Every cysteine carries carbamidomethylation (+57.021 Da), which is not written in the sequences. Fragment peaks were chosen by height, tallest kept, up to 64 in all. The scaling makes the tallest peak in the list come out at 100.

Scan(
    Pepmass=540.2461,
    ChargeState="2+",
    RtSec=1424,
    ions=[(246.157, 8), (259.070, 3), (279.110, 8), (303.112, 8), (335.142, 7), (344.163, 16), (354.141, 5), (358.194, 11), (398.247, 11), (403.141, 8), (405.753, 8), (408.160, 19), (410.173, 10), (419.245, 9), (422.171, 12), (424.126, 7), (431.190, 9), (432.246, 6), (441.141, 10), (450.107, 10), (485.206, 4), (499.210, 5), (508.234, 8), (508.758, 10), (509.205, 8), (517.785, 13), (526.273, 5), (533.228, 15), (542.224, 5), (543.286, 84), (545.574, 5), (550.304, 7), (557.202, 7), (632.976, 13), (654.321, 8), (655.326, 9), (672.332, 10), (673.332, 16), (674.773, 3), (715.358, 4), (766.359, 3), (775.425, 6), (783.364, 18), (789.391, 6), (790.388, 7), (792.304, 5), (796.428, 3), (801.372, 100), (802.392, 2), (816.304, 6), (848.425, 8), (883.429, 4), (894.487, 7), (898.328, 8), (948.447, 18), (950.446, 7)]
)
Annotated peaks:
246.16 → y2
408.16 → b3
543.29 → y5
654.32 → y6-H2O
672.33 → y6
783.36 → y7-H2O
801.37 → y7
948.45 → y8
Peptide candidates:
#1 MFEEPAEAR, probability 99%
Mods: none; Elemental formula: C46H70N12O16S; Precursor error: +2.1 ppm; Matched intensity: 42%; Cleavages seen: 5 of 8; Protein match: Small coiled-coil domain protein (CCNA_03403, A0A0H3CC79); Location: 1-9; Species: Caulobacter vibrioides

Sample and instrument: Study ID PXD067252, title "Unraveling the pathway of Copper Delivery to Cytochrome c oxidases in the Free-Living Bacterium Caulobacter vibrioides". Material from Caulobacter vibrioides NA1000 was analysed. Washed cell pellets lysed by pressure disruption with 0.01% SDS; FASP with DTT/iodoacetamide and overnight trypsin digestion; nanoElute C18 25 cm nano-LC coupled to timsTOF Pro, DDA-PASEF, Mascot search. Sample conditions: strain: NA1000; material: whole cells. The protease here was trypsin. The experiment used timsTOF Pro as its mass spectrometer.